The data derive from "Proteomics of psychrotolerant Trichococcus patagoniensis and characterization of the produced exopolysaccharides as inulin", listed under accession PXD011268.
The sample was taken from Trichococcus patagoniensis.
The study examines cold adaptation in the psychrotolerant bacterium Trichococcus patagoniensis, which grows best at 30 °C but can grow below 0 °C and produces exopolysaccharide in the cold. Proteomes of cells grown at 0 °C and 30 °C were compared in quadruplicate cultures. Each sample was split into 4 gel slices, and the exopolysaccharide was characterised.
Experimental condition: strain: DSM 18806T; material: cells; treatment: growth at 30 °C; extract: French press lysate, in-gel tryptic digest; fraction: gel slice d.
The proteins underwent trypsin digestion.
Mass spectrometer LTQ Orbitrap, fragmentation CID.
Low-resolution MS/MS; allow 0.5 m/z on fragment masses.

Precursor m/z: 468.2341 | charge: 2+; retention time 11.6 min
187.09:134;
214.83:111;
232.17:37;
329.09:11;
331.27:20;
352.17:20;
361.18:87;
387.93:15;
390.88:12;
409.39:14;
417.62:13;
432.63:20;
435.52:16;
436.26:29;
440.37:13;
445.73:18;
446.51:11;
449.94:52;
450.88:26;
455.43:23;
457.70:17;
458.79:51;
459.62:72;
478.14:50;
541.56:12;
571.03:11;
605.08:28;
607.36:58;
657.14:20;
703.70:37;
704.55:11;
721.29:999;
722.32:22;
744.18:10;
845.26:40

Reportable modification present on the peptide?
Yep: oxidation on M5.

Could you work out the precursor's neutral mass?
934.454 Da; that is (m/z − 1.00728) times 2.

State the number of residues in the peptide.
A total of 8 residues.

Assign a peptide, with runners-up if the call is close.
TINEM[Oxidation]VGR (confidence 99%)

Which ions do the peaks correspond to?
a2	187.09
b2 or y2-17	214.83
y2	232.17
y3	331.27
y6-18(2+)	352.17
y6(2+)	361.18
y4	478.14
b5	605.08
y5	607.36
y6	721.29
y6 M+1	722.32